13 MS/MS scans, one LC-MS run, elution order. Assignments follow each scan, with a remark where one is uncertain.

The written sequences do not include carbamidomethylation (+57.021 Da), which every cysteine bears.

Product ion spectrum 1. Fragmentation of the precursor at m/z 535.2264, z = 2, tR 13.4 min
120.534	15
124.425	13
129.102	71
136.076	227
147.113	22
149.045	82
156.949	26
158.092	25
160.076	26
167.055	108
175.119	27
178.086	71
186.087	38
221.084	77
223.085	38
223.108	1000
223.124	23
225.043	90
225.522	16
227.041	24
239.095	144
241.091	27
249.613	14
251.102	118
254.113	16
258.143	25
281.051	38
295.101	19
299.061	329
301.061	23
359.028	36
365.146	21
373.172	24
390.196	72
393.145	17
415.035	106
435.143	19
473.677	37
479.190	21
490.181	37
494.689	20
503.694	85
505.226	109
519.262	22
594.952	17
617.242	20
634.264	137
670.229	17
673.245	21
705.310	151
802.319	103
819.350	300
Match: SYNAEDNEK
Est. probability: 99%
Modifications: none; Calculated mass: 1068.4360 Da; From protein: CXXC motif containing zinc binding protein (CZIB, Q32P66); Neutral mass: 1068.438 Da
Fragment ions:
| m/z | ion |
|---|---|
| 129.102 | y1-H2O |
| 136.076 | Y immonium |
| 147.113 | y1 |
| 158.092 | int(NA-CO) |
| 186.087 | int(NA) |
| 223.108 | a2 |
| 251.102 | b2 |
| 258.143 | y2-H2O |
| 365.146 | b3 |
| 373.172 | y3-NH3 |
| 390.196 | y3 |
| 505.226 | y4 |
| 617.242 | y5-NH3 |
| 634.264 | y5 |
| 705.310 | y6 |
| 802.319 | y7-NH3 |
| 819.350 | y7 |

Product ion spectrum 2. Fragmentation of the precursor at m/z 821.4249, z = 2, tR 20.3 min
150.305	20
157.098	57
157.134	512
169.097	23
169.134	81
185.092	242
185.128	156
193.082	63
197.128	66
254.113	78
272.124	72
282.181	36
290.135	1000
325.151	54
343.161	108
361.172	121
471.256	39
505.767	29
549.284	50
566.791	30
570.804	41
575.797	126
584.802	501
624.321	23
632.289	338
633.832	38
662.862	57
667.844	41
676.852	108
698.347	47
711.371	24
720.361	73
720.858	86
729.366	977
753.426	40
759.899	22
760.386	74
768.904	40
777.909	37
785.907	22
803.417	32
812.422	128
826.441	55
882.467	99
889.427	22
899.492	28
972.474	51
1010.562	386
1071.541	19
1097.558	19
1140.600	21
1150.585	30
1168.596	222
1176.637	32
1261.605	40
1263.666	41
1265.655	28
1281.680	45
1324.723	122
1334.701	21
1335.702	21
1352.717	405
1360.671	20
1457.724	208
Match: AIPVSREEKPSSAPSS
Est. probability: 99%
Modifications: none; Calculated mass: 1640.8370 Da; From protein: Alpha-crystallin A chain (CRYAA, P02470); Neutral mass: 1640.835 Da
Fragment ions:
| m/z | ion |
|---|---|
| 157.098 | int(PS-CO) |
| 157.134 | a2 |
| 169.097 | int(AP) |
| 169.134 | int(PV-CO) |
| 185.092 | int(PS) |
| 185.128 | b2 |
| 193.082 | y2 |
| 197.128 | int(PV) |
| 272.124 | y3-H2O |
| 282.181 | b3 |
| 290.135 | y3 |
| 343.161 | y4-H2O |
| 361.172 | y4 |
| 632.289 | y7 |
| 698.347 | int(PVSREE) |
| 720.361 | y14-H2O 2+ |
| 720.858 | y14-NH3 2+ |
| 729.366 | y14 2+ |
| 753.426 | b7 |
| 759.899 | b15-H2O 2+ |
| 760.386 | y8 |
| 768.904 | b15 2+ |
| 785.907 | y15 2+ |
| 812.422 | precursor-H2O 2+ |
| 882.467 | b8 |
| 889.427 | y9 |
| 1010.562 | b9 |
| 1176.637 | b11-H2O |
| 1261.605 | y12 |
| 1263.666 | b12-H2O |
| 1281.680 | b12 |
| 1324.723 | a13 |
| 1334.701 | b13-H2O |
| 1335.702 | b13-NH3 |
| 1352.717 | b13 |
| 1360.671 | y13 |
| 1457.724 | y14 |

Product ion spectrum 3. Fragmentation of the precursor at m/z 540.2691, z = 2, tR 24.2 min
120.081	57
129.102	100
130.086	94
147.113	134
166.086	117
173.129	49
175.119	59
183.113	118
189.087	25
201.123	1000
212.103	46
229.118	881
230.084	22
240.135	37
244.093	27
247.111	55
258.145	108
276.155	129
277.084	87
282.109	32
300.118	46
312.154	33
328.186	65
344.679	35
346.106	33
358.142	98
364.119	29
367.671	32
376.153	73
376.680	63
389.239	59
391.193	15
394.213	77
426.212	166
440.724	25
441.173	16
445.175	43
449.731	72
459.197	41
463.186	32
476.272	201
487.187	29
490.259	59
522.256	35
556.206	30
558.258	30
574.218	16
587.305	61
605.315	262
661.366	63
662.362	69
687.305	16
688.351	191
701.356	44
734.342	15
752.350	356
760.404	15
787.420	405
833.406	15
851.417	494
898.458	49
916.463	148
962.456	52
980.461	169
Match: VEVM[Oxidation]ESIEK
Est. probability: 99%
Modifications: oxidation on M4; Calculated mass: 1078.5216 Da; From protein: Filensin (BFSP1, Q06002); Neutral mass: 1078.524 Da
Fragment ions:
| m/z | ion |
|---|---|
| 129.102 | y1-H2O |
| 130.086 | y1-NH3 |
| 147.113 | y1 |
| 201.123 | a2 |
| 229.118 | b2 |
| 247.111 | int(VM[Oxidation]) |
| 258.145 | y2-H2O |
| 276.155 | y2 |
| 277.084 | int(M[Oxidation]E) |
| 328.186 | b3 |
| 344.679 | y6-CH4SO 2+ |
| 346.106 | int(M[Oxidation]ES-H2O) |
| 358.142 | int(EVM[Oxidation]-H2O) |
| 364.119 | int(M[Oxidation]ES) |
| 367.671 | y6-H2O 2+ |
| 376.153 | int(EVM[Oxidation]) |
| 376.680 | y6 2+ |
| 389.239 | y3 |
| 394.213 | y7-CH4SO 2+ |
| 426.212 | y7 2+ |
| 463.186 | int(VM[Oxidation]ES) |
| 476.272 | y4 |
| 587.305 | y5-H2O |
| 605.315 | y5 |
| 688.351 | y6-CH4SO |
| 734.342 | y6-H2O |
| 752.350 | y6 |
| 787.420 | y7-CH4SO |
| 833.406 | y7-H2O |
| 851.417 | y7 |
| 916.463 | y8-CH4SO |
| 962.456 | y8-H2O |
| 980.461 | y8 |

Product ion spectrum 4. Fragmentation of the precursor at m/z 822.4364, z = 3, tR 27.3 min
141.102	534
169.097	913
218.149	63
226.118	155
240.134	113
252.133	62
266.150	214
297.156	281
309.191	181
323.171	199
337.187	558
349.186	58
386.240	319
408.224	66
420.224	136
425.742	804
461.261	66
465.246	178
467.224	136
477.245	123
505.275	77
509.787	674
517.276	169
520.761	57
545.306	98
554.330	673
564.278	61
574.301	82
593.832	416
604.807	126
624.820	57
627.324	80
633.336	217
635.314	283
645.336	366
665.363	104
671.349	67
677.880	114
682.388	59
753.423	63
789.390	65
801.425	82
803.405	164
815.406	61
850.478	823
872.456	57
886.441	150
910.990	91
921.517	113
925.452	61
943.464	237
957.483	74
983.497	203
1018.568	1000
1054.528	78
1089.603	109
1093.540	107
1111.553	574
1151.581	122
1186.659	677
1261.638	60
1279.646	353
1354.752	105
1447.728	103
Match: AGPPPGPAPGSGPAPAPAPAPAQPAPAAK
Est. probability: 99%
Modifications: none; Calculated mass: 2464.2863 Da; From protein: Beta-crystallin B1 (CRYBB1, P07318); Neutral mass: 2464.287 Da
Fragment ions:
| m/z | ion |
|---|---|
| 141.102 | int(PA-CO) |
| 169.097 | int(PA) |
| 218.149 | y2 |
| 226.118 | b3 |
| 240.134 | int(APA) |
| 252.133 | int(GPP) |
| 266.150 | int(PAP) |
| 297.156 | int(PAQ) |
| 323.171 | b4 |
| 337.187 | int(PAPA) |
| 349.186 | int(GPPP) |
| 386.240 | y4 |
| 408.224 | int(PAPAA) |
| 420.224 | b5 |
| 425.742 | y9 2+ |
| 461.261 | y10 2+ |
| 465.246 | int(PAPAQ) |
| 467.224 | int(PAPGSG) |
| 477.245 | b6 |
| 505.275 | int(PAPAPA) |
| 509.787 | y11 2+ |
| 517.276 | int(PPPGPA) |
| 545.306 | y12 2+ |
| 554.330 | y6 |
| 574.301 | b7 |
| 593.832 | y13 2+ |
| 627.324 | b8-H2O |
| 645.336 | b8 |
| 665.363 | y7-NH3 |
| 677.880 | y15 2+ |
| 682.388 | y7 |
| 753.423 | y8 |
| 850.478 | y9 |
| 886.441 | b11 |
| 910.990 | y21 2+ |
| 921.517 | y10 |
| 925.452 | b12-H2O |
| 943.464 | b12 |
| 1018.568 | y11 |
| 1089.603 | y12 |
| 1093.540 | b14-H2O |
| 1111.553 | b14 |
| 1186.659 | y13 |
| 1261.638 | b16-H2O |
| 1279.646 | b16 |
| 1354.752 | y15 |
| 1447.728 | b18 |

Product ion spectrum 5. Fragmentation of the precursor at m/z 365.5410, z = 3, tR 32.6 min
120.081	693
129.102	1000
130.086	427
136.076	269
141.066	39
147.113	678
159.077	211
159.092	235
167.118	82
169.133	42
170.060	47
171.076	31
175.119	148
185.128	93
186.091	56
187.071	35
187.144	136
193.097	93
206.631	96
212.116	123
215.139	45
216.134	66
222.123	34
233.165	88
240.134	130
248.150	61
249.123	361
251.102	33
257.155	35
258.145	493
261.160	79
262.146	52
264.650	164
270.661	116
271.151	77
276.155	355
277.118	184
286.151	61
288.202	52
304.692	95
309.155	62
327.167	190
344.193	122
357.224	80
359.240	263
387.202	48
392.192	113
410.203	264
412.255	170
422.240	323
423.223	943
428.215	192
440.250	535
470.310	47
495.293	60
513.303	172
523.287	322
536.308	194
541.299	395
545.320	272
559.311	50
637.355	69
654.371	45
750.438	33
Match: ESKITIFEK
Est. probability: 99%
Modifications: none; Calculated mass: 1093.6019 Da; From protein: Beta-crystallin A3 (CRYBA1, P11843); Neutral mass: 1093.601 Da
Fragment ions:
| m/z | ion |
|---|---|
| 120.081 | F immonium |
| 129.102 | y1-H2O |
| 130.086 | y1-NH3 |
| 147.113 | y1 |
| 187.144 | int(IT-CO) |
| 212.116 | y3 2+ |
| 215.139 | int(IT) |
| 216.134 | int(SK) |
| 233.165 | int(IF-CO) |
| 249.123 | int(FE-CO) |
| 258.145 | y2-H2O |
| 261.160 | int(IF) |
| 271.151 | b5-H2O 2+ |
| 276.155 | y2 |
| 277.118 | int(FE) |
| 327.167 | b3-H2O |
| 423.223 | y3 |
| 440.250 | b4-H2O |
| 536.308 | y4 |
| 541.299 | b5-H2O |
| 559.311 | b5 |
| 637.355 | y5 |
| 750.438 | y6 |

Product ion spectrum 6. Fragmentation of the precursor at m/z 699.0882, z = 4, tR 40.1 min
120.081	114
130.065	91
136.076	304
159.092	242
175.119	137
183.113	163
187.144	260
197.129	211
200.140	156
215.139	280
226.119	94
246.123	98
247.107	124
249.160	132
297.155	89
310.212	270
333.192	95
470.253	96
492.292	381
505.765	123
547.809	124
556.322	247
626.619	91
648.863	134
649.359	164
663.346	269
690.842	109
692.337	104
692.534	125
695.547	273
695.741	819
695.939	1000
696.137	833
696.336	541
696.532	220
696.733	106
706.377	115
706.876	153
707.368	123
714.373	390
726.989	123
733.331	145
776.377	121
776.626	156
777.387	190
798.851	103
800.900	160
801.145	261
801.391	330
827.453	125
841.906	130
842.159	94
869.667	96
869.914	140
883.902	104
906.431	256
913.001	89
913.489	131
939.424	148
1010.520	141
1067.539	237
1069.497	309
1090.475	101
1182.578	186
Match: QVEATVHKGDECQMLGPAQPFHWK
Est. probability: 60%
Neutral mass: 2792.324 Da
Fragment ions:
| m/z | ion |
|---|---|
| 120.081 | F immonium |
| 159.092 | W immonium |
| 200.140 | a2 |
| 333.192 | y2 |
| 470.253 | y3 |
| 505.765 | y8 2+ |
| 714.373 | y5 |
| 798.851 | b14-NH3 2+ |
| 883.902 | b16-NH3 2+ |
| 1010.520 | y8 |
| 1067.539 | y9 |

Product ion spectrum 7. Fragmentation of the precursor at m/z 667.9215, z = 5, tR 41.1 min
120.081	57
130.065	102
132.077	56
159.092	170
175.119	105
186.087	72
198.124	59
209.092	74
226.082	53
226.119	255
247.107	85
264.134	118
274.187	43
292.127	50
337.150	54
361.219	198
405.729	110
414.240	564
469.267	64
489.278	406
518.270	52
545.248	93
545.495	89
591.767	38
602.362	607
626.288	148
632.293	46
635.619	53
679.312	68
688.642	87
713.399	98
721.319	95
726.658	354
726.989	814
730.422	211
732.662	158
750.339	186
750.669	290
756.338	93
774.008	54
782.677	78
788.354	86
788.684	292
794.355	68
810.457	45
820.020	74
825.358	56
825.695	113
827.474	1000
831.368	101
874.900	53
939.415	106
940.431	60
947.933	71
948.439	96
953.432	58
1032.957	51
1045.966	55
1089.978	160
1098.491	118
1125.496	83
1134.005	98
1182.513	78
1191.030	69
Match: QYVFERGEYRHWNEWDANQPQLQSVR
Est. probability: 90%
Modifications: none; Calculated mass: 3334.5657 Da; From protein: Beta-crystallin B3 (CRYBB3, P19141); Neutral mass: 3334.571 Da
Fragment ions:
| m/z | ion |
|---|---|
| 120.081 | F immonium |
| 159.092 | W immonium |
| 175.119 | y1 |
| 186.087 | int(AN) |
| 198.124 | int(QP-CO) |
| 226.119 | int(QP) |
| 264.134 | a2 |
| 274.187 | y2 |
| 292.127 | b2 |
| 361.219 | y3 |
| 405.729 | y7-NH3 2+ |
| 414.240 | y7 2+ |
| 469.267 | y8-H2O 2+ |
| 489.278 | y4 |
| 602.362 | y5 |
| 632.293 | b14 3+ |
| 713.399 | y6-NH3 |
| 730.422 | y6 |
| 732.662 | b16 3+ |
| 756.338 | b17 3+ |
| 794.355 | b18 3+ |
| 827.474 | y7 |
| 874.900 | b13-NH3 2+ |
| 939.415 | b14-NH3 2+ |
| 947.933 | b14 2+ |
| 948.439 | b14 2+ isotope |
| 1089.978 | b16-NH3 2+ |
| 1098.491 | b16 2+ |
| 1125.496 | b17-NH3 2+ |
| 1134.005 | b17 2+ |
| 1182.513 | b18-NH3 2+ |
| 1191.030 | b18 2+ |

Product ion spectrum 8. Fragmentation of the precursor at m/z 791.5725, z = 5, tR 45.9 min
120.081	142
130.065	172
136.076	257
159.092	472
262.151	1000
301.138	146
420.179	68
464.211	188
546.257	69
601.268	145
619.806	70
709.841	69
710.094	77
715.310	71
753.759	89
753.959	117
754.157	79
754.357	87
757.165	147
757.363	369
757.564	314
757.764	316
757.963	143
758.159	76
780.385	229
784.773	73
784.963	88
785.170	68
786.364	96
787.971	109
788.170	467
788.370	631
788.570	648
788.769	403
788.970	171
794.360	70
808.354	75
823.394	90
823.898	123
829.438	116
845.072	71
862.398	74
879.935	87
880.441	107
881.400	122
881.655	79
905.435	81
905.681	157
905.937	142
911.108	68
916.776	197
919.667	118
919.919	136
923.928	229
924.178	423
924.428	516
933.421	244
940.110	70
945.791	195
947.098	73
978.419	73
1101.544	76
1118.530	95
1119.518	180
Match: GDYPRWSAWSGSAGHHSDQLLSFRPVLCANHSDSR
Est. probability: 90%
Modifications: only the fixed ones; Calculated mass: 3952.8200 Da; From protein: Beta-crystallin A2 (CRYBA2, P26444); Neutral mass: 3952.826 Da
Fragment ions:
| m/z | ion |
|---|---|
| 120.081 | F immonium |
| 136.076 | Y immonium |
| 159.092 | W immonium |
| 262.151 | y2 |
| 301.138 | y5 2+ |
| 464.211 | y4 |
| 601.268 | y5 |
| 715.310 | y6 |
| 757.165 | y33 5+ |
| 757.363 | y33 5+ isotope |
| 757.564 | y33 5+ 2nd isotope |
| 757.764 | y33 5+ 3rd isotope |
| 780.385 | y20 3+ |
| 786.364 | y7 |
| 787.971 | precursor-H2O 5+ |
| 788.170 | precursor-NH3 5+ |
| 788.370 | precursor-NH3 5+ isotope |
| 788.570 | precursor-NH3 5+ 2nd isotope |
| 788.769 | precursor-NH3 5+ 3rd isotope |
| 808.354 | b15 2+ |
| 823.394 | y14 2+ |
| 823.898 | y14 2+ isotope |
| 845.072 | y22 3+ |
| 862.398 | b7 |
| 879.935 | y15 2+ |
| 880.441 | y15 2+ isotope |
| 916.776 | y25 3+ |
| 933.421 | b8 |
| 945.791 | y26 3+ |
| 1101.544 | y19 2+ |
| 1118.530 | b30 3+ |
| 1119.518 | b9 |

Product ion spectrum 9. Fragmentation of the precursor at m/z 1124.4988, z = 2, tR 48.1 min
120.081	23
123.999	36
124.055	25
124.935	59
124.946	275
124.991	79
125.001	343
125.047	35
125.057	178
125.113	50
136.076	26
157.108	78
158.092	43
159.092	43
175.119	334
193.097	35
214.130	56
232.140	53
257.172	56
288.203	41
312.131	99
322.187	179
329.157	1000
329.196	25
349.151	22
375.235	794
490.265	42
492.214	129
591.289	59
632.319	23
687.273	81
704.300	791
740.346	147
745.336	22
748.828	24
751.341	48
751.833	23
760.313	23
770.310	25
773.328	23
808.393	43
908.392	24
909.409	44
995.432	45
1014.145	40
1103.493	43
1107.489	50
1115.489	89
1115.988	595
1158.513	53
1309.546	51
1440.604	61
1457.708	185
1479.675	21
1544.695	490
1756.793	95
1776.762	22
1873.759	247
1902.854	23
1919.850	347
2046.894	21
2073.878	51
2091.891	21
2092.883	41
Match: RGDYPDYQQWMGFNDSIR
Est. probability: 99%
Modifications: none; Calculated mass: 2246.9804 Da; Neutral mass: 2246.983 Da
Fragment ions:
| m/z | ion |
|---|---|
| 120.081 | F immonium |
| 136.076 | Y immonium |
| 157.108 | y1-H2O |
| 158.092 | y1-NH3 |
| 159.092 | W immonium |
| 175.119 | y1 |
| 214.130 | b2 |
| 288.203 | y2 |
| 312.131 | b3-NH3 |
| 329.157 | b3 |
| 375.235 | y3 |
| 490.265 | y4 |
| 492.214 | b4 |
| 687.273 | b6-NH3 |
| 704.300 | b6 |
| 808.393 | y7 |
| 995.432 | b8 |
| 1115.489 | precursor-H2O 2+ |
| 1115.988 | precursor-NH3 2+ |
| 1309.546 | b10 |
| 1440.604 | b11 |
| 1544.695 | y12 |
| 1756.793 | y14 |
| 1873.759 | b15 |
| 1919.850 | y15 |
| 2073.878 | b17 |
| 2091.891 | y17 |
| 2092.883 | y17 isotope |

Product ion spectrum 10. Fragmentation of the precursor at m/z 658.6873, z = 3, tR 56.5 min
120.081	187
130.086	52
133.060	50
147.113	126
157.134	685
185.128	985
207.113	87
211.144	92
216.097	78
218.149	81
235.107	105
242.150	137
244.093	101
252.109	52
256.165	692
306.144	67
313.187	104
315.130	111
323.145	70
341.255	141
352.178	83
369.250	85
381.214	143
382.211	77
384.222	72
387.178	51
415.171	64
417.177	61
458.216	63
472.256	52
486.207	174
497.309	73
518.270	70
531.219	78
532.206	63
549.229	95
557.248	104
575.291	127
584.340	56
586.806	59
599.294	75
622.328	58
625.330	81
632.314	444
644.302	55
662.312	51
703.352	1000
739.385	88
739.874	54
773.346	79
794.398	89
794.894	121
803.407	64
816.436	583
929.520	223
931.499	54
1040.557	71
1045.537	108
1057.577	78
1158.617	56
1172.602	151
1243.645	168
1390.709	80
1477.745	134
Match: IAALQSFADQLIAGGHYAK
Est. probability: 99%
Modifications: none; Calculated mass: 1973.0371 Da; From protein: Spectrin alpha chain, non-erythrocytic 1 (SPTAN1, A0A3Q1N827); Neutral mass: 1973.040 Da
Fragment ions:
| m/z | ion |
|---|---|
| 120.081 | F immonium |
| 130.086 | y1-NH3 |
| 147.113 | y1 |
| 157.134 | a2 |
| 185.128 | b2 |
| 207.113 | int(SF-CO) |
| 216.097 | int(QS) |
| 218.149 | y2 |
| 235.107 | int(SF) |
| 242.150 | int(LQ) |
| 244.093 | int(DQ) |
| 252.109 | int(GGH) |
| 256.165 | b3 |
| 306.144 | int(SFA) |
| 313.187 | int(ALQ) |
| 315.130 | int(ADQ) |
| 323.145 | int(AGGH) |
| 341.255 | a4 |
| 352.178 | y7 2+ |
| 369.250 | b4 |
| 381.214 | y3 |
| 384.222 | int(AALQ) |
| 415.171 | int(GGHY) |
| 497.309 | b5 |
| 518.270 | y4 |
| 575.291 | y5 |
| 584.340 | b6 |
| 586.806 | y11 2+ |
| 622.328 | y12 2+ |
| 632.314 | y6 |
| 703.352 | y7 |
| 794.398 | y15-H2O 2+ |
| 794.894 | y15-NH3 2+ |
| 803.407 | y15 2+ |
| 816.436 | y8 |
| 929.520 | y9 |
| 1040.557 | y10-NH3 |
| 1045.537 | b10 |
| 1057.577 | y10 |
| 1158.617 | b11 |
| 1172.602 | y11 |
| 1243.645 | y12 |
| 1390.709 | y13 |
| 1477.745 | y14 |

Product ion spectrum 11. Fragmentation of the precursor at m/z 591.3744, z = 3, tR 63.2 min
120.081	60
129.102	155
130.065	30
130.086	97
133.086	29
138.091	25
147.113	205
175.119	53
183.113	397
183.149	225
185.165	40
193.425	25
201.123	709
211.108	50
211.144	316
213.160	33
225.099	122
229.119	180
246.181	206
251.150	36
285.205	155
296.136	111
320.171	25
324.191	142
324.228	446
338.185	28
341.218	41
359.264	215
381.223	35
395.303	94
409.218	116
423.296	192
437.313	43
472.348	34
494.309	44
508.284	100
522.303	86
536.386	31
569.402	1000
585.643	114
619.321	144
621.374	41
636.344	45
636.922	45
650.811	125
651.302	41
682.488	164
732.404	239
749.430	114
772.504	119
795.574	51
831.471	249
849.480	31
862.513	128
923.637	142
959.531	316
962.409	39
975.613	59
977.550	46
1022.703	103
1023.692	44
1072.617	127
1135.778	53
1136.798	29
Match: EVLASHLVQLIPILVK
Est. probability: 99%
Modifications: none; Calculated mass: 1771.0971 Da; From protein: Transportin 2 (TNPO2, A0A3Q1MEC9); Neutral mass: 1771.101 Da
Fragment ions:
| m/z | ion |
|---|---|
| 129.102 | y1-H2O |
| 130.086 | y1-NH3 |
| 147.113 | y1 |
| 183.149 | int(IP-CO) |
| 185.165 | int(VL-CO) |
| 201.123 | a2 |
| 211.108 | b2-H2O |
| 211.144 | int(IP) |
| 213.160 | int(VL) |
| 225.099 | int(SH) |
| 229.119 | b2 |
| 246.181 | y2 |
| 251.150 | int(HL) |
| 285.205 | y5 2+ |
| 296.136 | int(ASH) |
| 320.171 | int(SHL-H2O) |
| 324.191 | b3-H2O |
| 324.228 | int(LIP) |
| 338.185 | int(SHL) |
| 341.218 | int(LVQ) |
| 359.264 | y3 |
| 409.218 | int(LASH) |
| 423.296 | int(PILV) |
| 437.313 | int(LIPI) |
| 472.348 | y4 |
| 569.402 | y5 |
| 619.321 | b6-H2O |
| 636.922 | y11 2+ |
| 682.488 | y6 |
| 732.404 | b7-H2O |
| 772.504 | y14 2+ |
| 795.574 | y7 |
| 831.471 | b8-H2O |
| 849.480 | b8 |
| 923.637 | y8 |
| 959.531 | b9-H2O |
| 977.550 | b9 |
| 1022.703 | y9 |
| 1072.617 | b10-H2O |
| 1135.778 | y10 |

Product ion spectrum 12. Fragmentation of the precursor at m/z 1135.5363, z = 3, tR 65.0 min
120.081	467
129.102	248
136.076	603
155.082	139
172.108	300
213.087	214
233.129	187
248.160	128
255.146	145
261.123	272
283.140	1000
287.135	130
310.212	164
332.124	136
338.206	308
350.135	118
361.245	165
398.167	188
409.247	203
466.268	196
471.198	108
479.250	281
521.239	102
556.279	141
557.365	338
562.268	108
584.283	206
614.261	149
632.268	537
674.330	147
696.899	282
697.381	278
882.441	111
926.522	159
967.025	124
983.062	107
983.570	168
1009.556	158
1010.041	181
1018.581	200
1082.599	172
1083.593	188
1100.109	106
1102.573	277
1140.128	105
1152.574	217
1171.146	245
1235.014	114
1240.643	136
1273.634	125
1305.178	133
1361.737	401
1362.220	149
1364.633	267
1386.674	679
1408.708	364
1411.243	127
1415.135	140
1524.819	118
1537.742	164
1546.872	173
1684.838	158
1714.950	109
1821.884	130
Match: FSDPGQPMSFVLEFHFEPNDYFTNPVLTK isolated at M+1
Est. probability: 90%
Modifications: none; Calculated mass: 3402.5907 Da; Neutral mass: 3403.587 Da (M+1 peak)
Fragment ions:
| m/z | ion |
|---|---|
| 120.081 | F immonium |
| 129.102 | y1-H2O |
| 136.076 | Y immonium |
| 248.160 | y2 |
| 283.140 | int(PGQ) |
| 310.212 | int(PVL) |
| 332.124 | b3-H2O |
| 350.135 | b3 |
| 361.245 | y3 |
| 398.167 | int(DPGQ) |
| 557.365 | y5 |
| 562.268 | int(PMSFV) |
| 614.261 | b6-H2O |
| 632.268 | b6 |
| 1386.674 | y23 2+ |
| 1408.708 | y12 |
| 1537.742 | y13 |
| 1684.838 | y14 |
| 1821.884 | y15 |

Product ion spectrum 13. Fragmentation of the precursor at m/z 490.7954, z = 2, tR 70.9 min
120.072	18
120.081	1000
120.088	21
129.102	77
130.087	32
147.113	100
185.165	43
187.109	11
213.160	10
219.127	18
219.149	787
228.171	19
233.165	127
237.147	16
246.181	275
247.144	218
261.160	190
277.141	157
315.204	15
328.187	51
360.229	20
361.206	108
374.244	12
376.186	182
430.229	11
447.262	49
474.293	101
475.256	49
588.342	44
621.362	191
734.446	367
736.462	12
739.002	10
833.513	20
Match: FVIFLDVK
Est. probability: 99%
Modifications: none; Calculated mass: 979.5743 Da; From protein: Alpha-crystallin A chain (CRYAA, P02470); Neutral mass: 979.576 Da
Fragment ions:
| m/z | ion |
|---|---|
| 120.081 | F immonium |
| 129.102 | y1-H2O |
| 130.087 | y1-NH3 |
| 147.113 | y1 |
| 185.165 | int(VI-CO) |
| 213.160 | int(VI) |
| 219.149 | a2 |
| 228.171 | y2-H2O |
| 233.165 | int(IF-CO) |
| 246.181 | y2 |
| 247.144 | b2 |
| 261.160 | int(IF) |
| 328.187 | int(LDV) |
| 360.229 | b3 |
| 361.206 | y3 |
| 374.244 | int(IFL) |
| 376.186 | int(FLD) |
| 474.293 | y4 |
| 475.256 | int(FLDV) |
| 621.362 | y5 |
| 734.446 | y6 |
| 833.513 | y7 |

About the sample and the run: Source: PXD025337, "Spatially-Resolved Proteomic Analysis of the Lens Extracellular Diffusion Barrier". Sample: Bos taurus. Experimental condition: material: lens cortex (laser capture microdissected). The peptides result from digestion with trypsin. Recorded with HCD fragmentation (instrument: Q Exactive Plus).